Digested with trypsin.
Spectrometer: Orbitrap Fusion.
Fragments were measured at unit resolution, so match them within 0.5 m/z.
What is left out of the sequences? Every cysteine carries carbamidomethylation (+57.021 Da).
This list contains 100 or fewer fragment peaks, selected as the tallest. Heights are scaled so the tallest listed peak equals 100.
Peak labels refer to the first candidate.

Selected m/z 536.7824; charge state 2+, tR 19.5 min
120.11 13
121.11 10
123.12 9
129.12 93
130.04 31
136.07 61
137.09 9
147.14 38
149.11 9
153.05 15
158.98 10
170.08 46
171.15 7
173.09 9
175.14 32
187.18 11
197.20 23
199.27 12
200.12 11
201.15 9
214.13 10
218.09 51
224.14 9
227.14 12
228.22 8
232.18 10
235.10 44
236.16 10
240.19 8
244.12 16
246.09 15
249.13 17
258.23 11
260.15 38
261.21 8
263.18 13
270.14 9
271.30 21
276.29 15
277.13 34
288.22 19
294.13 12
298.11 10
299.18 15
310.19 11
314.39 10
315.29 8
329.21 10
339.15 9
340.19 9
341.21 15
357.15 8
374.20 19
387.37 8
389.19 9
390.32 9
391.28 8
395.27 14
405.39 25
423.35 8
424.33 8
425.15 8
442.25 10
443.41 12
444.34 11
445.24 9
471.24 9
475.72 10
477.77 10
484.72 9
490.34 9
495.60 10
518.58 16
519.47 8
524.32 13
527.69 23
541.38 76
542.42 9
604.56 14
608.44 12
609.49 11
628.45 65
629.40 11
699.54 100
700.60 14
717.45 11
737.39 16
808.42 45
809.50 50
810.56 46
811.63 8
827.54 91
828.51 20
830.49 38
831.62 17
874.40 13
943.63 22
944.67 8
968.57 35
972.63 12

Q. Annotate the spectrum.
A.
699.54,y7
827.54,y8
541.38,y5
628.45,y6
218.09,a2
175.14,y1
271.30,y5++ or y2-NH3
828.51,y8 isotope
374.20,b3
288.22,y2
246.09,b2
700.60,y7 isotope
524.32,y5-NH3
444.34,y4
445.24,b4
542.42,y5 isotope
387.37,y3
357.15,b3-NH3

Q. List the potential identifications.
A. NMQASPGVLR - 0.99

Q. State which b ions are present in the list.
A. b2, b3 and b4.